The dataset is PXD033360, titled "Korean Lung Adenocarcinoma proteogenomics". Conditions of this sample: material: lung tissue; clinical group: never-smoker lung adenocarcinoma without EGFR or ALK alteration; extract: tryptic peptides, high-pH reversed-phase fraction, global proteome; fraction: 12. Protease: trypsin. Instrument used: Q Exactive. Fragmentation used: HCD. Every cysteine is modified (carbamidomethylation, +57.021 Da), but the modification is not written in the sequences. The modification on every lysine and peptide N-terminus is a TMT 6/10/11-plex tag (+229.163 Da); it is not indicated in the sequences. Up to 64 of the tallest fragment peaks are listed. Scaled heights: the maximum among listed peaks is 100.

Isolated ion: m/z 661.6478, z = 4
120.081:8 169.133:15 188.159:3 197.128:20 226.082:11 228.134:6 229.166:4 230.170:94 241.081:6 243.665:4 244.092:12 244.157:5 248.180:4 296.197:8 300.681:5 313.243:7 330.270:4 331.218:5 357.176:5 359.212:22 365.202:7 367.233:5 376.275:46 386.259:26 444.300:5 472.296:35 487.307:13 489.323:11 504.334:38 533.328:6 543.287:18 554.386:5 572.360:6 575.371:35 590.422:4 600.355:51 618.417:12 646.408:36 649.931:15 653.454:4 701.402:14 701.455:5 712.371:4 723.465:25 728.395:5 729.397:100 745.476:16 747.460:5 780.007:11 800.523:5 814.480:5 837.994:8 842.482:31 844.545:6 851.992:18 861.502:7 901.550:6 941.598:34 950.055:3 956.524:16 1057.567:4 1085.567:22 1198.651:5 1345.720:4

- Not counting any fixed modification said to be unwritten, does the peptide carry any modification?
  No, none.

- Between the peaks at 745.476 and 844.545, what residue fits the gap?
  Here the gap is 99.069, a match for valine (V) with its residue mass of 99.068.

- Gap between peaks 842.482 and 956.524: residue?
  The separation is 114.042, consistent with asparagine (N) at residue mass 114.043.

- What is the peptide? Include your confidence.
  ELQELNELFKPVVAAQK
Reliability: 0.99

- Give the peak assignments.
  * 120.08 = imm(F)
* 169.13 = internal PV-CO
* 197.13 = internal PV
* 226.08 = internal NE-H2O
* 228.13 = internal LN
* 230.17 = cleaved tag
* 244.09 = internal NE
* 244.16 = y2-NH3++
* 296.20 = internal PVV
* 331.22 = a1+
* 357.18 = internal ELN
* 359.21 = b1+
* 367.23 = internal PVVA
* 376.28 = y1+
* 444.30 = a2+
* 472.30 = b2+
* 487.31 = y2-NH3+
* 504.33 = y2+
* 554.39 = internal KPV
* 572.36 = a3+
* 575.37 = y3+
* 600.36 = b3+
* 618.42 = internal LFK
* 646.41 = y4+
* 649.93 = y8++
* 653.45 = internal KPVV
* 701.40 = a4+
* 701.46 = internal FKPV
* 712.37 = b4-NH3+
* 723.47 = y9++
* 729.40 = b4+
* 745.48 = y5+
* 747.46 = internal ELFK
* 780.01 = y10++
* 842.48 = b5+
* 844.55 = y6+
* 851.99 = b10++
* 901.55 = y12++
* 941.60 = y7+
* 950.06 = b12++
* 956.52 = b6+
* 1057.57 = a7+
* 1085.57 = b7+
* 1198.65 = b8+
* 1345.72 = b9+